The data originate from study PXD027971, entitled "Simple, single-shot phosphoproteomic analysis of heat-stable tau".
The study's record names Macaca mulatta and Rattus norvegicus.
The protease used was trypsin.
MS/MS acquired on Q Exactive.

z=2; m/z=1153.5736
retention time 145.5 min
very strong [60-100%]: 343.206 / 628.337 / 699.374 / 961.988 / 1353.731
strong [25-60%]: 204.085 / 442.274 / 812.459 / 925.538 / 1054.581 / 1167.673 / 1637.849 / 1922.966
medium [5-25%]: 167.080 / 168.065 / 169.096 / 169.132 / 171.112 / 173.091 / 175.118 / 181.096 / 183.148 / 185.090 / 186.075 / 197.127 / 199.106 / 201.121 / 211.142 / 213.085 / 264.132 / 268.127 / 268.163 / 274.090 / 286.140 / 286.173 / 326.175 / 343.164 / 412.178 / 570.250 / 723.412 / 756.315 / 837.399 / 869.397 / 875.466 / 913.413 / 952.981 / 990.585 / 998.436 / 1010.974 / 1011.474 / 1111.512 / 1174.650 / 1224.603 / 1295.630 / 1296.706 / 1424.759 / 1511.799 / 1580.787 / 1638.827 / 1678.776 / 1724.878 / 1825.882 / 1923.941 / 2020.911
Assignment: TALPTSGS[Phospho]SAGELELLAGEVPAR, fairly high, 90%; alternatively TALPTS[Phospho]GSSAGELELLAGEVPAR, very low, 5%
Modified residues: phosphorylation on S8
Precursor mass error: +5.4 ppm
Share of listed intensity explained: 67%
Bond coverage: 15 of 22
Neutral mass: 2305.133 Da
Residues the ladder does not order: T1-A2, P4-S8, G18-E19, P21-A22
Labelled peaks under the best match:
ion	m/z
PA internal	169.096
VP-CO internal	169.132
PT-CO internal	171.112
b2	173.091
y1	175.118
PT-H2O internal	181.096
LP-CO internal	183.148
VP internal	197.127
PT internal	199.106
LP internal	211.142
PTS-H2O internal	268.127
b3-H2O	268.163
PTS internal	286.140
b3	286.173
y3-NH3	326.175
y3	343.206
y4	442.274
y7	699.374
y8	812.459
y9	925.538
y20-H3PO4 2+	961.988
y20 2+	1010.974
y20 2+ isotope	1011.474
y10	1054.581
y11	1167.673
y12	1296.706
y13	1353.731
y14	1424.759
y15	1511.799
b17-H3PO4	1580.787
b17	1678.776
y18-H3PO4	1724.878
y20-H3PO4	1922.966